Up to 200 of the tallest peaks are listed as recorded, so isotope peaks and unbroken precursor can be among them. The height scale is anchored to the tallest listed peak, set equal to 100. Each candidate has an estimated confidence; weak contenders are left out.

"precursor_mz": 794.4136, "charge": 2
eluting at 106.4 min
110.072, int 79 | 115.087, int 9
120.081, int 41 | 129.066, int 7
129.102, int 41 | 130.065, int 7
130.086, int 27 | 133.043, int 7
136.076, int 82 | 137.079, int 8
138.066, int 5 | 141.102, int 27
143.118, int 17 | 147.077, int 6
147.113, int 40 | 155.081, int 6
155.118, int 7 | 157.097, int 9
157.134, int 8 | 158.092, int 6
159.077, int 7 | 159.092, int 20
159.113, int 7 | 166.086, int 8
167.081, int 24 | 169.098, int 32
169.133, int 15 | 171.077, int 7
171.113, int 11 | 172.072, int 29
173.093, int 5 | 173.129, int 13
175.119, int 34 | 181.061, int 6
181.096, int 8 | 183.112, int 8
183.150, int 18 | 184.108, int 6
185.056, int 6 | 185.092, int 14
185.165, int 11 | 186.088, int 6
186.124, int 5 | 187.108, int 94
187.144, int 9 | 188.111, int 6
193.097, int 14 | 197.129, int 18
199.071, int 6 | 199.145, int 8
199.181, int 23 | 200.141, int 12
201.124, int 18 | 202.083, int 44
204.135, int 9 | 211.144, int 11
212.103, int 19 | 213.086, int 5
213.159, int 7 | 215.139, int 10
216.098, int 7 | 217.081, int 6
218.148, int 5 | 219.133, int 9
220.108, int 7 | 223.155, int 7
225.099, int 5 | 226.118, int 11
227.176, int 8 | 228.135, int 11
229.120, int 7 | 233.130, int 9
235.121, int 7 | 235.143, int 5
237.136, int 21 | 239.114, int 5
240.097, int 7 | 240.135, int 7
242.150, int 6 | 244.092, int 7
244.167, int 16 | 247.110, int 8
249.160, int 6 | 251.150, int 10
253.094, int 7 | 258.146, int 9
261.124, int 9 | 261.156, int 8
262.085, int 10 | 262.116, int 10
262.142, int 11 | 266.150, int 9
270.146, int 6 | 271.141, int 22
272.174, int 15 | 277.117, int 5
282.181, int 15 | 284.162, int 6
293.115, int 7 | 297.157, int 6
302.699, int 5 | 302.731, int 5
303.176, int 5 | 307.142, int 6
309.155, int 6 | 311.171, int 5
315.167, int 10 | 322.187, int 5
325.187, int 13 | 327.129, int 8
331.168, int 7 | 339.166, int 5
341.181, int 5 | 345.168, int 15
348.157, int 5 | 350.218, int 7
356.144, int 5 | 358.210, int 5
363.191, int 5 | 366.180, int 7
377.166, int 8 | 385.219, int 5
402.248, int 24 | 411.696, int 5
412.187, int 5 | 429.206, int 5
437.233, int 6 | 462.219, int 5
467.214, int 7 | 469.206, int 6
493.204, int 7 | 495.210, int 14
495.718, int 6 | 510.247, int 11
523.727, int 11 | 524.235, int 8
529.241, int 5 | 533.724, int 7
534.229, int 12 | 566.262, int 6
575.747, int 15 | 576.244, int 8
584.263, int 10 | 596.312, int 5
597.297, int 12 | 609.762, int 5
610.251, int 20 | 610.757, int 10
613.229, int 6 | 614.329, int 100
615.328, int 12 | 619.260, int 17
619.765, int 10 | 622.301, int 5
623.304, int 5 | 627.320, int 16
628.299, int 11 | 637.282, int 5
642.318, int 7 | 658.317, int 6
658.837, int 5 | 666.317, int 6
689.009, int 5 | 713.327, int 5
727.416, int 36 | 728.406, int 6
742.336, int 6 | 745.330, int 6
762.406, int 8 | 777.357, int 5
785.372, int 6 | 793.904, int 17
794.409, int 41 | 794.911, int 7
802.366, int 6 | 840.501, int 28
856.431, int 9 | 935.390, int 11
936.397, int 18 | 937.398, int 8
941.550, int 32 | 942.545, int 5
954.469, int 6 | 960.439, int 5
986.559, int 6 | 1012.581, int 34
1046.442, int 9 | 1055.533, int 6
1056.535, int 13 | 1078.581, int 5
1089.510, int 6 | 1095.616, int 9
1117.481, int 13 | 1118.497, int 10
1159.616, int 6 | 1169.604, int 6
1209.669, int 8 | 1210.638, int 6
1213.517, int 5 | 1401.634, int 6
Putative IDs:
1) SNLNM[+15.9949]ATIIPDNIR, 0.99
Monoisotopic mass: 1586.8086 Da
Cleavages seen: 10 of 13
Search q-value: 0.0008
Measured neutral mass: 1586.813 Da
Interpreted peaks: [(158.092, "y1-NH3"), (175.119, "y1"), (185.056, "b2-NH3"), (202.083, "b2"), (297.157, "b3-H2O"), (315.167, "b3"), (385.219, "y3-NH3"), (402.248, "y3"), (412.187, "b4-NH3"), (429.206, "b4"), (596.312, "y5-H2O"), (597.297, "y5-NH3"), (614.329, "y5"), (615.328, "y5 13C"), (727.416, "y6"), (840.501, "y7"), (941.550, "y8"), (1012.581, "y9"), (1095.616, "y10-CH4SO"), (1159.616, "y10"), (1209.669, "y11-CH4SO")]

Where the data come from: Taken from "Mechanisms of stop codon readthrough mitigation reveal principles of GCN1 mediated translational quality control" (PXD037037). The study covers Caenorhabditis elegans and Homo sapiens. The proteins underwent trypsin digestion. Recorded with HCD fragmentation (instrument: Q Exactive HF).